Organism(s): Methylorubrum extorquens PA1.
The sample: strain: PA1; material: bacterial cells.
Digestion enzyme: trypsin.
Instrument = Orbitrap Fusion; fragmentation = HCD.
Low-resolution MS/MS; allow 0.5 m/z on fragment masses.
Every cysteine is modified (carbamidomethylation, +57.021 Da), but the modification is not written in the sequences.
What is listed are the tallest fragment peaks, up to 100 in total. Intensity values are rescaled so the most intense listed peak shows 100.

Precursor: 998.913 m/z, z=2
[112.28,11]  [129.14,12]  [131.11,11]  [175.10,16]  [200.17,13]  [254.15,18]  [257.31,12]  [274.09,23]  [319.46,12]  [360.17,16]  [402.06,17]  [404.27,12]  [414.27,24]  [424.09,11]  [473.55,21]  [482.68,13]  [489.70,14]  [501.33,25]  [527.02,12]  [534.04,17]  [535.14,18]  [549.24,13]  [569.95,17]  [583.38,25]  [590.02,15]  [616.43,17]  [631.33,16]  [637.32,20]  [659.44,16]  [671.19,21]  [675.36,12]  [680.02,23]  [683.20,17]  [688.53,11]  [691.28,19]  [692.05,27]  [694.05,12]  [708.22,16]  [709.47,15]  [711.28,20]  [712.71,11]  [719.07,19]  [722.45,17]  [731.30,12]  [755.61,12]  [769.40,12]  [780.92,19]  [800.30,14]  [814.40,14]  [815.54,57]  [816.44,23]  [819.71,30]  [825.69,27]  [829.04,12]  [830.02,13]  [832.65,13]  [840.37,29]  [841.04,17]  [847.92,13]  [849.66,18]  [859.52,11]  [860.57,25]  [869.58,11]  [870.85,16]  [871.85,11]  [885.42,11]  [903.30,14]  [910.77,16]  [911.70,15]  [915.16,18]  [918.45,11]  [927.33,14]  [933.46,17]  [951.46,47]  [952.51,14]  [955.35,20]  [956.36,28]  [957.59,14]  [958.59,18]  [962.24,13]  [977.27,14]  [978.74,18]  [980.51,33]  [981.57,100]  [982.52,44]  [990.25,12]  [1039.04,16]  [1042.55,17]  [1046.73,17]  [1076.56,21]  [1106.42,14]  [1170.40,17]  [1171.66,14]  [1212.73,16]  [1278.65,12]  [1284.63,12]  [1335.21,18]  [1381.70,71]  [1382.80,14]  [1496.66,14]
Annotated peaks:
ion	m/z
y1 +R	175.10
y4 +CM(+15.99)T	583.38
y6 +DA	769.40
y7 +A	840.37
y8 +D	955.35
y10 +SQ	1170.40
y11 +N	1284.63
y12 +P	1381.70
y13 +D	1496.66
b2 +LC	274.09
b4 +AG	402.06
b5 +V	501.33
b6 +D	616.43
b10	1042.55
y5-NH3	637.32
parent-H2O²⁺	990.25
y12 isotope	1382.80
Peptide candidates:
- LCAGVDPNSQDADACM(+15.99)TR | 0.99
Elemental formula: C76H125N25O32S3 | Calculated mass: 1995.8085 Da | Cleavages seen: 11 of 17 | Protein: 3',5'-cyclic-nucleotide phosphodiesterase (KEC54_04695, A0A1P8QJZ2) | Protein positions: 55-72 | Organism: Methylorubrum extorquens | Neutral mass: 1995.811 Da